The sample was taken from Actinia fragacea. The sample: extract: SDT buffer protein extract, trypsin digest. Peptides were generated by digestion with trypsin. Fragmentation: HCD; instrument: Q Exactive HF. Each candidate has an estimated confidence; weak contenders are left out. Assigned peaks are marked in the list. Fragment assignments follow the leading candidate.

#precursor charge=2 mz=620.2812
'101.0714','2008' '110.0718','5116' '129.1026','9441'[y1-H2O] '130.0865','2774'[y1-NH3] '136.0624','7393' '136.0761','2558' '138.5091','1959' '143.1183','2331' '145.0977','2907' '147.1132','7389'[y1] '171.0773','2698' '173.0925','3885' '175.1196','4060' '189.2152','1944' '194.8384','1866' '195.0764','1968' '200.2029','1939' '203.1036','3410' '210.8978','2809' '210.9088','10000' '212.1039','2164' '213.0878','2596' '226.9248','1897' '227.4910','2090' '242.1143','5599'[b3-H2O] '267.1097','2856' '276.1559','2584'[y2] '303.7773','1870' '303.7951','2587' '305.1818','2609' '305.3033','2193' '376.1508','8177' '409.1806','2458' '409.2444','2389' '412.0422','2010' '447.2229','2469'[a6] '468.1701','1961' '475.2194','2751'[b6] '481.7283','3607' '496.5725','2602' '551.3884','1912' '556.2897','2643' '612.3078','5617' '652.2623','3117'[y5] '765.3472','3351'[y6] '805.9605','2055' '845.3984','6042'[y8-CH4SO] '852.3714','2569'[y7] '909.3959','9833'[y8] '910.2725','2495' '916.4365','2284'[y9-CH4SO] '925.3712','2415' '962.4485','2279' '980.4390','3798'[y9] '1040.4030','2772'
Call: ASTAGSLM(+15.99)NDEK (confidence 99%)
Modifications: oxidation on M8
Calculated monoisotopic mass: 1238.5449 Da
Mass error: +2.4 ppm
Bond coverage: 7 of 11
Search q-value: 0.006
Precursor neutral mass: 1238.548 Da
Order taken from the database: A1-T3, M8-D10